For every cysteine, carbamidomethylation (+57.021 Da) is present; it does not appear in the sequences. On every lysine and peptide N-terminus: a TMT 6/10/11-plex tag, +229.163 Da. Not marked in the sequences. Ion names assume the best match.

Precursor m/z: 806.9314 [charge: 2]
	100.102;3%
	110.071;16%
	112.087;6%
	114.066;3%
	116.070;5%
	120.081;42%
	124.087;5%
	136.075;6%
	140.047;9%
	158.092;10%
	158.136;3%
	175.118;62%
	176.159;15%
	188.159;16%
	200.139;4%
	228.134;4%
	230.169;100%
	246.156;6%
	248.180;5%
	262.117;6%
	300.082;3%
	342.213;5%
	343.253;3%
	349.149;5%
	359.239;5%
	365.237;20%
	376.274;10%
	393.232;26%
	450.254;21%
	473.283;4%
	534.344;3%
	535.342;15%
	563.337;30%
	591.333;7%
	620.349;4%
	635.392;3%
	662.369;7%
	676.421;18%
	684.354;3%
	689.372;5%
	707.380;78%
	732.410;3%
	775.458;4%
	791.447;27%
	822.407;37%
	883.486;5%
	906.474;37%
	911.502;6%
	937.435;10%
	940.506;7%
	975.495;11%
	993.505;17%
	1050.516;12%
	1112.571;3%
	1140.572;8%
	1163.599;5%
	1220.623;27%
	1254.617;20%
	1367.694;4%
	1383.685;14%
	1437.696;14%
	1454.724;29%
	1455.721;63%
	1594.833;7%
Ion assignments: 175.118 is y1, 246.156 is y2, 359.239 is y3, 473.283 is y4, 620.349 is y5, 707.380 is y6, 822.407 is y7, 937.435 is y8, 1050.516 is y9, 1163.599 is y10, 1220.623 is y11, 393.232 is b1, 450.254 is b2, 563.337 is b3, 676.421 is b4, 791.447 is b5, 906.474 is b6, 993.505 is b7, 1140.572 is b8, 1254.617 is b9, 1367.694 is b10, 158.092 is y1-17, 342.213 is y3-17, 689.372 is y6-18, 975.495 is b7-18, 365.237 is a1, 535.342 is a3, 200.139 is internal NL-28, 228.134 is internal NL, 262.117 is internal FN, 349.149 is internal SFN, 112.087 is R-17 immonium, 120.081 is F immonium, 136.075 is Y immonium, 230.169 is cleaved tag
Putative IDs:
1. YGLIDDSFNLAR (very strong)
Molecular formula: C70[13C]4H114N17[15N]O22
Intensity explained: 72%
Cleavages seen: 11 of 11
From protein: glutamyl aminopeptidase (NEMVEDRAFT_v1g207110, A7S5H5)
Position in protein: 405-416
Species: Nematostella vectensis
Neutral mass: 1611.848 Da
Order not shown by the fragments: none

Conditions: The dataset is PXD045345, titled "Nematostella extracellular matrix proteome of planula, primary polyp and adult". Species: Nematostella vectensis. The sample: material: decellularized mesoglea (extracellular matrix). Digest: trypsin. The experiment used Q Exactive as its mass spectrometer.